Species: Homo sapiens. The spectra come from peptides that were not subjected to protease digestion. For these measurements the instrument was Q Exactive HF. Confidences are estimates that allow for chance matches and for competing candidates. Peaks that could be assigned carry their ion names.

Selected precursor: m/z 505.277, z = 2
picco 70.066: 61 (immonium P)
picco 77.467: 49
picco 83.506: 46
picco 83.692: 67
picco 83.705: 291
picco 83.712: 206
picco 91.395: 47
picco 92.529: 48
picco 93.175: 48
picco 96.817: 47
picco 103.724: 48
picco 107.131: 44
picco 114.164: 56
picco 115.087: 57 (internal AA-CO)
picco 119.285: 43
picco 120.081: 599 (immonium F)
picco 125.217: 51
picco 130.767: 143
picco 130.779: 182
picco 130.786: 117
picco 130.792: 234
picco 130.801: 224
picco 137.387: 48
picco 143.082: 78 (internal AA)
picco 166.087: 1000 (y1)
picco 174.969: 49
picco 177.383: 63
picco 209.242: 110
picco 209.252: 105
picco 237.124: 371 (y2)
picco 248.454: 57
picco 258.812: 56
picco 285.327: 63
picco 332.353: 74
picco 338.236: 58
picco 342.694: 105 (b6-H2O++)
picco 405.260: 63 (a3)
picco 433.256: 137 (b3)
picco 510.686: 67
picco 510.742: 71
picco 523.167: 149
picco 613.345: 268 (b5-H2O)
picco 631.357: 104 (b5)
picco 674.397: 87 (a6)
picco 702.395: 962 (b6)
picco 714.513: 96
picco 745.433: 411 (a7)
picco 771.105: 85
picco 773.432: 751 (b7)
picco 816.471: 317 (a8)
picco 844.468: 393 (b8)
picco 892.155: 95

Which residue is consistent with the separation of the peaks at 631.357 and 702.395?
gap=71.038; residue=alanine (A); residue mass=71.037

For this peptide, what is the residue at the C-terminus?
F, phenylalanine.

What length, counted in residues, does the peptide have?
It has 9 residues.

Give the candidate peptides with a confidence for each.
RYIPTAAAF
Confidence: very strong
Next best: n/a

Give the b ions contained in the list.
b3, b5, b6, b7 and b8.

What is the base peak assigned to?
Identity of m/z 166.087: y1 - the last residue (F), charge 1+.